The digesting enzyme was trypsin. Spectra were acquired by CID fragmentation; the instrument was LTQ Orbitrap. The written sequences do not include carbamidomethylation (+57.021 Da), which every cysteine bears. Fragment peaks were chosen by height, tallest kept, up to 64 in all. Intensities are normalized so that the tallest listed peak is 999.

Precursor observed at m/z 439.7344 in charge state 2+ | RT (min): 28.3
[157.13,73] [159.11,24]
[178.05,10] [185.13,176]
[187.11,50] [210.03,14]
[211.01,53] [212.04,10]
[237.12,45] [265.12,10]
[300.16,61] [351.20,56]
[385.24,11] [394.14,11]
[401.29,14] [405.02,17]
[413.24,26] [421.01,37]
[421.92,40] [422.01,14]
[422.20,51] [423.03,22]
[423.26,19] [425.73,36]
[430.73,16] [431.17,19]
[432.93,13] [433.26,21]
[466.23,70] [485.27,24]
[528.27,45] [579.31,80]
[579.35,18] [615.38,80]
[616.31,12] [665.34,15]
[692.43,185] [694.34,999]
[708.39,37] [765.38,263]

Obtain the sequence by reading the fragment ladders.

Precursor: m/z 439.7344; charge: 2+; neutral mass: 877.454 Da.

y ions in order from the C-terminus, measured from water plus a proton (19.018):
y(n) 351.20: +332.18 = a gap that this step does not resolve
y(n) 466.23: +115.03 = D
y(n) 579.31: +113.08 = L/I
y(n) 694.34: +115.03 = D
y(n) 765.38: +71.04 = A
MH+ - last y ion: 113.08 = L/I

The b series goes from the N-terminus, and its starting value is a proton (1.007):
b2 185.13: +184.12 = a gap that fits A + L/I (order open)
b3 300.16: +115.03 = D
b4 413.24: +113.08 = L/I
b5 528.27: +115.03 = D
Subtracting water and the last b ion from MH+: 332.18 = a gap that this step does not resolve

From these steps alone: LADLD[332.18 Da]. Any L could be I.

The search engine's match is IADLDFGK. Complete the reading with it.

Gap 332.18 -> FGK (332.185)
Whole peptide: calculated 877.455 Da, measured 877.454.

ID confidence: 99%
Labelled peaks:
ion	m/z
a2	157.13
b2	185.13
y2-17	187.11
b3	300.16
y3	351.20
a4	385.24
b4	413.24
p-18(2+)	430.73
y4	466.23
b5	528.27
y5	579.31
y6	694.34
y7	765.38